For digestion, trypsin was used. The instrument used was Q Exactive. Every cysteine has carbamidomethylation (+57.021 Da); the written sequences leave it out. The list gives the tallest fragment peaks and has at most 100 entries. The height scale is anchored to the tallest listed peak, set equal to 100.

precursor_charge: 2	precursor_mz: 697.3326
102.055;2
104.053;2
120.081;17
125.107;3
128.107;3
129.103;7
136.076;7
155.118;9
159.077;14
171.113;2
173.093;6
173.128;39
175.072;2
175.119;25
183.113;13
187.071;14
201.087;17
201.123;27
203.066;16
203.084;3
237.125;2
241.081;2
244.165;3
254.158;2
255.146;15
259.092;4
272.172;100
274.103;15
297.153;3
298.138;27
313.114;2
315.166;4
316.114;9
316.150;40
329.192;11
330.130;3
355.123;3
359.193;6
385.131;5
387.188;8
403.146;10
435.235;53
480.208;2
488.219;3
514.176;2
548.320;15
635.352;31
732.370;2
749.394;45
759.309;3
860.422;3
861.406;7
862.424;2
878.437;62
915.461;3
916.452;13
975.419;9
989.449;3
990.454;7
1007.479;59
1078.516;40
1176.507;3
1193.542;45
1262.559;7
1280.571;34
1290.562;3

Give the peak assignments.
ion	m/z
y1 +R	175.119
y2 +P	272.172
y3 +Y	435.235
y4 +L	548.320
y5 +S	635.352
y6 +N	749.394
y7 +E	878.437
y8 +E	1007.479
y9 +A	1078.516
y10 +D	1193.542
y11 +S	1280.571
b2 +LS	201.123
b3 +D	316.150
b4 +A	387.188
b7 +EEN	759.309
y2-NH3	255.146
y6-NH3	732.370
y7-H2O	860.422
y7-NH3	861.406
y8-NH3	990.454
y10-NH3	1176.507
y11-H2O	1262.559
b2-H2O	183.113
b3-H2O	298.138
a2	173.128
a4	359.193
int(DA-CO)	159.077
int(AE-CO)	173.093
int(SD-CO)	175.072
int(DA)	187.071
int(AE)	201.087
int(SD)	203.066
int(EE-H2O)	241.081
int(EE)	259.092
int(SDA)	274.103
int(NSL)	315.166
int(DAE)	316.114
int(AEE)	330.130
int(SDAE)	403.146
immonium E	102.055
immonium Y	136.076

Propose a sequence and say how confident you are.
LSDAEENSLYPR
Conf.: 0.99

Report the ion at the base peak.
m/z 272.172 is labelled y2, which refers to the last 2 residues (PR), charge 1+.

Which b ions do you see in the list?
b2, b3, b4 and b7.